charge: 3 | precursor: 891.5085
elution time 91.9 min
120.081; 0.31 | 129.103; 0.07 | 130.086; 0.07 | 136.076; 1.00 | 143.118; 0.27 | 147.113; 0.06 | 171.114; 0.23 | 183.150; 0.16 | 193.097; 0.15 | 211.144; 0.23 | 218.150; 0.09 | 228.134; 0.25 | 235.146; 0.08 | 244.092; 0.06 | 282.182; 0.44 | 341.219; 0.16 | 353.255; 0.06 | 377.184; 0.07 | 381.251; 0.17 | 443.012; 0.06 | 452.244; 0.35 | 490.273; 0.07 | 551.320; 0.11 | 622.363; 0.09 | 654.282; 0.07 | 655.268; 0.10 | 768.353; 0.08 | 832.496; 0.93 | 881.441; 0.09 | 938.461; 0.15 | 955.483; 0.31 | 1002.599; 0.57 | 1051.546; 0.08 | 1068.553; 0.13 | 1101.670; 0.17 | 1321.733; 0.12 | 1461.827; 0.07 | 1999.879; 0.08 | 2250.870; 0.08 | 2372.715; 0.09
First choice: INSNNELIGIIGLGYVGLPLAVSFAK 0.90
Share of listed intensity explained: 90%
Cleavages seen: 12 of 25
Observed mass: 2671.504 Da
Order not fixed by the main ion series: I1-N2, S3-G9, I11-L13, G14-Y15, G17-L18, P19-L20, S23-F24
Assigned peaks: 120.081 imm F, 129.103 y1-H2O, 130.086 y1-NH3, 136.076 imm Y, 143.118 internal-IG-CO, 147.113 y1, 171.114 internal-IG, 183.150 internal-LP-CO, 211.144 internal-LP, 218.150 y2, 228.134 b2, 244.092 internal-NE, 282.182 internal-PLA, 341.219 internal-GIIG, 377.184 internal-GYVG, 381.251 internal-GLPL, 452.244 y4, 551.320 y5, 622.363 y6, 654.282 b6-H2O, 655.268 b6-NH3, 768.353 b7-NH3, 832.496 y8, 881.441 b8-NH3, 938.461 b9-NH3, 955.483 b9, 1002.599 y10, 1051.546 b10-NH3, 1068.553 b10, 1101.670 y11, 1321.733 y13

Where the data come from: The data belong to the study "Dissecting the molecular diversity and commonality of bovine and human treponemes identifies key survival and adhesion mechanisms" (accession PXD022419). Sample conditions: material: cell pellet. The enzyme used for digestion was trypsin. MS instrument: Q Exactive.